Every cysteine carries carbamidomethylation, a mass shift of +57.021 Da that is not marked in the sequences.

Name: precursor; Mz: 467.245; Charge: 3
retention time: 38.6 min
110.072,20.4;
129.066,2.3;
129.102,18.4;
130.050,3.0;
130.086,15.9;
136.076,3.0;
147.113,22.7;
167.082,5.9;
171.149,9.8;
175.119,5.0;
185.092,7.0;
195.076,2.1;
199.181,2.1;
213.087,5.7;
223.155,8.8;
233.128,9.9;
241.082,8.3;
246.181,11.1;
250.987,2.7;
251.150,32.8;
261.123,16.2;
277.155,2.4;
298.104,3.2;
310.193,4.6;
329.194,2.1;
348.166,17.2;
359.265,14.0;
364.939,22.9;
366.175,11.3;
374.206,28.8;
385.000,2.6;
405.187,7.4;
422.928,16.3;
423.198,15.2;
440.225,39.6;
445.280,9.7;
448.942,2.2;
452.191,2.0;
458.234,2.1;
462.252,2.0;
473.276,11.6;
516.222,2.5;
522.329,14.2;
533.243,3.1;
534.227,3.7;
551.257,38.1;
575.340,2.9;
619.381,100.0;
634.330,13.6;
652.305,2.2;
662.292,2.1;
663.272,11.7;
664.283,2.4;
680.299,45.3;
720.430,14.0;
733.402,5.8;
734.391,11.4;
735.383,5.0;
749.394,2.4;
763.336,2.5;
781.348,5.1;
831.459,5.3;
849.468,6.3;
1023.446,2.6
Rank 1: HLDGQETPYLVK
Reliability: confident
Modified residues: none; Matched intensity: 72%; Cleavages seen: 10 of 11; From protein: Segment polarity protein dishevelled homolog DVL-3 (DVL3, Q92997); Neutral mass: 1398.713 Da; Stretches of unproven order: H1-L2
Fragment ions: 110.07: imm. H, 129.10: y1-H2O+, 130.09: y1-NH3+, 136.08: imm. Y, 147.11: y1+, 223.16: a2+, 233.13: internal-PY-CO, 246.18: y2+, 251.15: b2+, 261.12: internal-PY, 277.16: internal-YL, 310.19: y5++, 348.17: b3-H2O+, 359.27: y3+, 366.18: b3+, 374.21: internal-PYL, 405.19: b4-H2O+, 423.20: b4+, 473.28: internal-PYLV, 522.33: y4+, 533.24: b5-H2O+, 534.23: b5-NH3+, 551.26: b5+, 619.38: y5+, 652.31: a6+, 662.29: b6-H2O+, 663.27: b6-NH3+, 680.30: b6+, 720.43: y6+, 763.34: b7-H2O+, 781.35: b7+, 831.46: y7-H2O+, 849.47: y7+, 1023.45: b9-H2O+

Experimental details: The sample was taken from Homo sapiens. Fragmentation: HCD.